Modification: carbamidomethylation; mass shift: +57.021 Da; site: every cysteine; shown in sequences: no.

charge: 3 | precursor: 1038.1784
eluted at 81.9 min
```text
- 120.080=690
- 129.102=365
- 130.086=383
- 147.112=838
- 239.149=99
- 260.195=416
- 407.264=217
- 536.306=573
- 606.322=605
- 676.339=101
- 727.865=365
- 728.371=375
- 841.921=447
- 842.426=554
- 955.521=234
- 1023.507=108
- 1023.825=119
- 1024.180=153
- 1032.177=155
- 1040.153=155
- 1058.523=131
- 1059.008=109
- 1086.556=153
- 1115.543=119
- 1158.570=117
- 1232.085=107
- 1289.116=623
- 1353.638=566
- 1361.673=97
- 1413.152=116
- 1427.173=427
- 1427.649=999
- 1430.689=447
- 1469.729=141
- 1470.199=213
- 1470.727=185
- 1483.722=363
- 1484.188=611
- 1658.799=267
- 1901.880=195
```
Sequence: VREITENLMATGDLDQDGRISFDEFIK
Assignment confidence: 0.90
Could also be: nothing close
Modified residues: none
Mass error: -1.6 ppm
Bonds covered: 10 of 26
Protein match: Plastin-2 (LCP1, P13796)
Location: 50-76
Order not shown by the fragments: V1-N7, A10-D13, L14-D15, Q16-D17, G18-D23
Identified fragments: 120.080 is b2-NH3++, 129.102 is y1-H2O+, 130.086 is y1-NH3+, 147.112 is y1+, 239.149 is b2-NH3+, 260.195 is y2+, 407.264 is y3+, 536.306 is y4+, 606.322 is y10++, 727.865 is y12++, 728.371 is y12++ isotope, 841.921 is y14++, 842.426 is b7+, 955.521 is b8+, 1032.177 is parent-H2O+++, 1086.556 is b9+, 1289.116 is b23++, 1353.638 is b24++, 1427.173 is b25++, 1430.689 is b13+, 1483.722 is b26++, 1658.799 is b15+, 1901.880 is b17+

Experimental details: The sample was taken from Homo sapiens. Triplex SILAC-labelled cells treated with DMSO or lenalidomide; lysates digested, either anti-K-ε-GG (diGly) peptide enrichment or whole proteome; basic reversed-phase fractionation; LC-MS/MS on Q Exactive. The digesting enzyme was trypsin. The data were collected using HCD fragmentation.